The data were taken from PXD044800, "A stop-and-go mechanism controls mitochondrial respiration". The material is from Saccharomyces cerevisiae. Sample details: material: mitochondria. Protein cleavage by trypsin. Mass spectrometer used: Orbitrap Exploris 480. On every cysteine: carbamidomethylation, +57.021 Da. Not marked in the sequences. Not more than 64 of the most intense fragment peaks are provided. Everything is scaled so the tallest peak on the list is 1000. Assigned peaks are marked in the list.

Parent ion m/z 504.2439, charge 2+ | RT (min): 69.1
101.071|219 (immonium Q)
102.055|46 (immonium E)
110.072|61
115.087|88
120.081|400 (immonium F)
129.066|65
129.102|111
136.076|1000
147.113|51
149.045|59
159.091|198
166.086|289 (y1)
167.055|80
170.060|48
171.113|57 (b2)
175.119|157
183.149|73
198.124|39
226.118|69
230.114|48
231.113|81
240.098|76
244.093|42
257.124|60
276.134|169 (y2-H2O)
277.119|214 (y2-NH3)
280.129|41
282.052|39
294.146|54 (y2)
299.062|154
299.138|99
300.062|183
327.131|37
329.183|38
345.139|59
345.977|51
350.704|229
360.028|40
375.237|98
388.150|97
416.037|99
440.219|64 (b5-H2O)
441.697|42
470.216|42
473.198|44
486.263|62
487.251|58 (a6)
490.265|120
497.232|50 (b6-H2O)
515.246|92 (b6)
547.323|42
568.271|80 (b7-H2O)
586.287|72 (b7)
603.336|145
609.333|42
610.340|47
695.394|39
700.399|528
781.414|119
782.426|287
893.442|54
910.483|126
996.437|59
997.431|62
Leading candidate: LGGETGAQQF
Estimated probability: 99%
Precursor error: +1.3 ppm; Matched intensity: 25%; Bond coverage: 5 of 9; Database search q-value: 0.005; Protein: Mitochondrial inner membrane protein OXA1 (OXA1, P39952); Species: Saccharomyces cerevisiae; Peptide ends: one end was not made by the enzyme; Residues whose order the peaks leave open: L1-G2, G3-G6